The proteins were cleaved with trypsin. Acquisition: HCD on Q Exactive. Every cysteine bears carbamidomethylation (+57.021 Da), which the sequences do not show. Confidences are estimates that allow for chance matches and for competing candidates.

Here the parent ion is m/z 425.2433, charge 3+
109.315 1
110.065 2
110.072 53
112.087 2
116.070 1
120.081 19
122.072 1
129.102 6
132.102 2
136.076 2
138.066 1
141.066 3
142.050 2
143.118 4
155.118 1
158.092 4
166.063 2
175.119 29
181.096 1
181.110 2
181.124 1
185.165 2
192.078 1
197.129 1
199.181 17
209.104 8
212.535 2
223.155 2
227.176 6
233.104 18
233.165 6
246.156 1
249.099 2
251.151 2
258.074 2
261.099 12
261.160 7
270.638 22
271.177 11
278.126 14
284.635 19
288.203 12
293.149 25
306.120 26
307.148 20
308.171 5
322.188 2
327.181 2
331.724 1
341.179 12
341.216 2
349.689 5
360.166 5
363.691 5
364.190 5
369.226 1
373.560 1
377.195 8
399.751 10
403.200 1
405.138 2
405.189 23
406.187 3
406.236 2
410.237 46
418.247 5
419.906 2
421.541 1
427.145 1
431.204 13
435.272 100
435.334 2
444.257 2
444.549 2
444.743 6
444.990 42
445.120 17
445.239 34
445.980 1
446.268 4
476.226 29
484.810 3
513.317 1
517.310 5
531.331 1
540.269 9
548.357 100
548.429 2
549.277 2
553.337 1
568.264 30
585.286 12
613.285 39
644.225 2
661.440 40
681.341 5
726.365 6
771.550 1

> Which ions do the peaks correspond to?
175.119 → y1
288.203 → y2
435.272 → y3
548.357 → y4
661.440 → y5
307.148 → b5++
363.691 → b6++
158.092 → y1-NH3
271.177 → y2-NH3
418.247 → y3-NH3
531.331 → y4-NH3
112.087 → imm. R-NH3
120.081 → imm. F

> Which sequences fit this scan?
TRPEEIIFLR
Confidence in the match: 90%

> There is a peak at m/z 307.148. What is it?
You are looking at b5++ at m/z 307.148, which corresponds to the first 5 residues (TRPEE), charge 2+.